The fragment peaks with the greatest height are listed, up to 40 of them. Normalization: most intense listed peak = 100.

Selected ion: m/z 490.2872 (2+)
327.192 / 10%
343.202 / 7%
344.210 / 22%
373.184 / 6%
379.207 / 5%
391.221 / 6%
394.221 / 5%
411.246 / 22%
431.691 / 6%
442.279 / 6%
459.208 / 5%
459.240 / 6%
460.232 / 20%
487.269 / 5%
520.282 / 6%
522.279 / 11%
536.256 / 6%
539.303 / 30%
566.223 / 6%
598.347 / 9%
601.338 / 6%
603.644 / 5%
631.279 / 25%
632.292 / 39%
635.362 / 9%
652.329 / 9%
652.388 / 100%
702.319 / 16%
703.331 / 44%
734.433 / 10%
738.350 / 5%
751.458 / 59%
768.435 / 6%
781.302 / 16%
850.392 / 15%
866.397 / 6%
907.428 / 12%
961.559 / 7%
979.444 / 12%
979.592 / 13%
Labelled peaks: 411.246 [y3+], 539.303 [y4+], 652.388 [y5+], 751.458 [y6+], 394.221 [y3-NH3+], 522.279 [y4-NH3+], 635.362 [y5-NH3+], 734.433 [y6-NH3+], 379.207 [LQH internal]
Top candidate: EVVLQHVR, probability 0.99
Modifications: none
Chemical formula: C43H74N14O12
Calculated mass: 978.5611 Da
Error: -1.2 ppm
Share of listed intensity explained: 41%
Bonds covered: 4 of 7
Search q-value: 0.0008
From protein: Thrombomodulin (THBD, P07204)
Taxon: Homo sapiens

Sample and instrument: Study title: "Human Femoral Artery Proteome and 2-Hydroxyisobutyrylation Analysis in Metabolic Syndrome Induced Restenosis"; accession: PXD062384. Organism(s): Homo sapiens. Protein digestion was performed with trypsin. Instrument: timsTOF Pro. The software merged each recognised isotope cluster into one peak at charge 1.